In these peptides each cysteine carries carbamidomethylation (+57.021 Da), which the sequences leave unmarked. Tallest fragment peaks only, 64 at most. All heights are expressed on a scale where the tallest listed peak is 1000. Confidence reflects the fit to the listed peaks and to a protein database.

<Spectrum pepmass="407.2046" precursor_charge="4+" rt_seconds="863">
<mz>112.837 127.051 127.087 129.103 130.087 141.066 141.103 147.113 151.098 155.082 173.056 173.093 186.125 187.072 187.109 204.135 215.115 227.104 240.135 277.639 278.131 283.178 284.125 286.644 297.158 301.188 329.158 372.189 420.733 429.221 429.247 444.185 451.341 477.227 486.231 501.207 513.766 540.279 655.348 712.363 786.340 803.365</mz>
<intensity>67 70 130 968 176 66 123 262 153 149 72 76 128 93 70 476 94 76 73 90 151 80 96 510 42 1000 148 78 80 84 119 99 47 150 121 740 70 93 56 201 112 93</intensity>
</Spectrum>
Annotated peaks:
- y1, 147.11
- y2, 204.14
- y3, 301.19
- y3^2, 151.10
- y5, 429.25
- y7, 655.35
- y8, 712.36
- y9^2, 420.73
- y11^2, 513.77
- b2, 173.06
- b3, 329.16
- b5, 501.21
- b8, 786.34
- b10^2, 486.23
- y1-H2O, 129.10
- y1-NH3, 130.09
- y2-H2O, 186.13
- y2-NH3, 187.11
- y3-H2O, 283.18
- y6-H2O, 540.28
- b10-H2O^2, 477.23
- internal GP-CO, 127.09
- internal GP, 155.08
- internal GE, 187.07
- internal PE, 227.10
- internal GPE, 284.13
- internal GEKG, 372.19
- internal DRGD, 444.19
Best hit: GDRGDVGEKGPEGAPGK [very strong]
Modified residues: none
Formula: C66H108N22O26
Monoisotopic mass: 1624.7805 Da
Mass error: +5.4 ppm
Explained intensity: 79%
Backbone bonds with an ion: 11 of 16
Protein: Collagen alpha-1(II) chain (COL2A1, P02458)
Protein's organism: Homo sapiens
Order taken from the database: G1-D2, G4-D5, G7-E8, P11-E12, G13-A14

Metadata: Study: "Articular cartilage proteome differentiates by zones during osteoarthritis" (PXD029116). Organism(s): Homo sapiens. Recorded for this sample: material: articular cartilage; extract: deep zone. The digest was prepared with trypsin. Spectra from Q Exactive.